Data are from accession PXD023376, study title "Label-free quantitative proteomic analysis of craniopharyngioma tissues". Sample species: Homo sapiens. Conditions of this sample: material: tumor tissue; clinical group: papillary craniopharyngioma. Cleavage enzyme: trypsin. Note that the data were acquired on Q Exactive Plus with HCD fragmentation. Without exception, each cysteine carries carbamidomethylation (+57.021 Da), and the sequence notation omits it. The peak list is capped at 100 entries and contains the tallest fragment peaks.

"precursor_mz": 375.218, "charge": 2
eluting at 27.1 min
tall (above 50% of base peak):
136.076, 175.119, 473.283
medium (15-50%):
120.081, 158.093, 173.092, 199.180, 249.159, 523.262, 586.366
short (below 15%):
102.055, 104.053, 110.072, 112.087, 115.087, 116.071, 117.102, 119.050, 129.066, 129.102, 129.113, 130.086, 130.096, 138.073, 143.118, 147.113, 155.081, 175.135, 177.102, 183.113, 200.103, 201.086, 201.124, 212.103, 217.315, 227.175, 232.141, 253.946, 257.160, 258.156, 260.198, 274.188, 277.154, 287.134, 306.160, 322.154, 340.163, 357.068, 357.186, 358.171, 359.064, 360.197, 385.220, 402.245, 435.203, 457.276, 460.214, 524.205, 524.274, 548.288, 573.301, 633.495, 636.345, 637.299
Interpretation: LYAIGGR [less likely]; alternatively IYALGGR [less likely]; alternatively LYALGGR [less likely]
What each peak is for the first candidate:
| m/z | ion |
|---|---|
| 175.119 | y1 |
| 232.141 | y2 |
| 402.245 | y4 |
| 473.283 | y5 |
| 636.345 | y6 |
| 277.154 | b2 |
| 158.093 | y1-NH3 |
| 385.220 | y4-NH3 |
| 249.159 | a2 |
| 112.087 | imm R-NH3 |
| 129.113 | imm R |
| 136.076 | imm Y |